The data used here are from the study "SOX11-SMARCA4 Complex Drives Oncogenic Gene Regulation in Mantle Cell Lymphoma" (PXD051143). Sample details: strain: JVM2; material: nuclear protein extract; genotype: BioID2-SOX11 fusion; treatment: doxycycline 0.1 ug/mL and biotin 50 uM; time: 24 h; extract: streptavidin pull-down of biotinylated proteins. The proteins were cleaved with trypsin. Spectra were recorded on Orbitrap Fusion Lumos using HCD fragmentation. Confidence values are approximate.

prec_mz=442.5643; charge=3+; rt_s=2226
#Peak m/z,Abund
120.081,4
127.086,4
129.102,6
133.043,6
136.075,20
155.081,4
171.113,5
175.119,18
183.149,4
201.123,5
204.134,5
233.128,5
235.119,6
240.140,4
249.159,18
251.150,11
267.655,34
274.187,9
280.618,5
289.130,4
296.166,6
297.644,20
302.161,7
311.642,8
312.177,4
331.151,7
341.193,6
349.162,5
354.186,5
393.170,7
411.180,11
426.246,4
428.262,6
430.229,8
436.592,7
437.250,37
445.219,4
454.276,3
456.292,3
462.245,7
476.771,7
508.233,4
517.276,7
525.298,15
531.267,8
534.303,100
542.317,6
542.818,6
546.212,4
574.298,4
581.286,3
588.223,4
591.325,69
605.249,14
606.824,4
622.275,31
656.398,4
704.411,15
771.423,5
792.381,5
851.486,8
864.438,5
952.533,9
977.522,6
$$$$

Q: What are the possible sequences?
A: NPHLC(+57.02)LGPYVR (almost certain)

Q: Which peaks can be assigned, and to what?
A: 175.119 (y1), 274.187 (y2), 437.250 (y3), 534.303 (y4), 267.655 (y4^2), 591.325 (y5), 296.166 (y5^2), 704.411 (y6), 864.438 (y7), 977.522 (y8), 349.162 (b3), 462.245 (b4), 622.275 (b5), 311.642 (b5^2), 792.381 (b7), 445.219 (b8^2), 517.276 (y4-NH3), 574.298 (y5-NH3), 331.151 (b3-H2O), 605.249 (b5-NH3), 127.086 (internal-GP-CO), 155.081 (internal-GP), 171.113 (internal-LG), 235.119 (internal-PH), 251.150 (internal-HL), 411.180 (internal-HLC(+57.02)), 508.233 (internal-PHLC(+57.02)), 133.043 (imm C(cam)), 136.075 (imm Y)